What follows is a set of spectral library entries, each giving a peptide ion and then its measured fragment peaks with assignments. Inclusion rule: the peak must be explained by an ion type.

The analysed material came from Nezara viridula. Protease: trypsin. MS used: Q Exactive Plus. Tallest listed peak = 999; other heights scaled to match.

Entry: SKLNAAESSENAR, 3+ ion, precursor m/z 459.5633
mass 102.056; relInt 443; ann imm. E
mass 158.092; relInt 60; ann y1-17
mass 175.119; relInt 183; ann y1
mass 198.125; relInt 42; ann b2-18
mass 201.087; relInt 42; ann int(AE)
mass 216.135; relInt 195; ann b2
mass 228.133; relInt 42; ann int(LN)
mass 246.155; relInt 238; ann y2
mass 284.658; relInt 66; ann b6-17^2
mass 299.172; relInt 70; ann int(LNA)
mass 311.210; relInt 39; ann b3-18
mass 360.199; relInt 480; ann y3
mass 426.234; relInt 46; ann b4-17
mass 443.263; relInt 43; ann b4
mass 489.242; relInt 448; ann y4
mass 497.272; relInt 158; ann b5-17
mass 514.299; relInt 445; ann b5
mass 568.312; relInt 69; ann b6-17
mass 576.276; relInt 550; ann y5
mass 585.342; relInt 260; ann b6
mass 663.307; relInt 999; ann y6
mass 714.382; relInt 52; ann b7
mass 774.337; relInt 213; ann y7-18
mass 792.350; relInt 482; ann y7
Probability: 95%

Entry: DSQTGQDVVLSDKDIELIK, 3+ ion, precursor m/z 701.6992
mass 147.112; relInt 156; ann y1
mass 175.071; relInt 459; ann a2
mass 185.055; relInt 249; ann b2-18
mass 203.066; relInt 276; ann b2
mass 216.096; relInt 88; ann int(SQ)
mass 230.113; relInt 614; ann int(QT)
mass 244.092; relInt 90; ann int(QD)
mass 260.195; relInt 105; ann y2
mass 301.113; relInt 329; ann int(GQD)
mass 313.113; relInt 375; ann b3-18
mass 331.125; relInt 141; ann b3
mass 373.279; relInt 86; ann y3
mass 402.162; relInt 142; ann int(TGQD)
mass 502.323; relInt 92; ann y4
mass 530.797; relInt 140; ann y9^2
mass 587.336; relInt 143; ann y10^2
mass 615.413; relInt 98; ann y5
mass 636.872; relInt 358; ann y11^2
mass 686.404; relInt 251; ann y12^2
mass 696.022; relInt 117; ann parent-17^3
mass 730.424; relInt 111; ann y6
mass 743.920; relInt 274; ann y13^2
mass 836.460; relInt 999; ann y15^2
mass 858.529; relInt 126; ann y7
mass 886.981; relInt 833; ann y16^2
mass 942.499; relInt 462; ann y17-17^2
mass 973.558; relInt 114; ann y8
mass 1060.585; relInt 498; ann y9
mass 1173.676; relInt 497; ann y10
mass 1272.733; relInt 333; ann y11
Probability: 99%

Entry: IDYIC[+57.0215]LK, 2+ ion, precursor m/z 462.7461
mass 84.081; relInt 15; ann imm. K-17
mass 86.097; relInt 999; ann imm. L/I
mass 129.102; relInt 29; ann y1-18
mass 130.086; relInt 16; ann y1-17
mass 133.043; relInt 30; ann imm. C(cam)
mass 136.075; relInt 102; ann imm. Y
mass 147.113; relInt 37; ann y1
mass 201.123; relInt 110; ann a2
mass 229.118; relInt 109; ann b2
mass 246.126; relInt 28; ann int(IC[+57.0215]-28)
mass 249.159; relInt 24; ann int(YI-28)
mass 251.102; relInt 14; ann int(DY-28)
mass 260.197; relInt 36; ann y2
mass 274.122; relInt 41; ann int(IC[+57.0215])
mass 277.154; relInt 14; ann int(YI)
mass 279.097; relInt 21; ann int(DY)
mass 392.181; relInt 33; ann b3
mass 420.227; relInt 126; ann y3
mass 437.184; relInt 38; ann int(YIC[+57.0215])
mass 533.311; relInt 69; ann y4
mass 552.214; relInt 25; ann int(DYIC[+57.0215])
mass 696.373; relInt 179; ann y5
mass 793.396; relInt 12; ann y6-18
mass 811.401; relInt 191; ann y6
Probability: 99%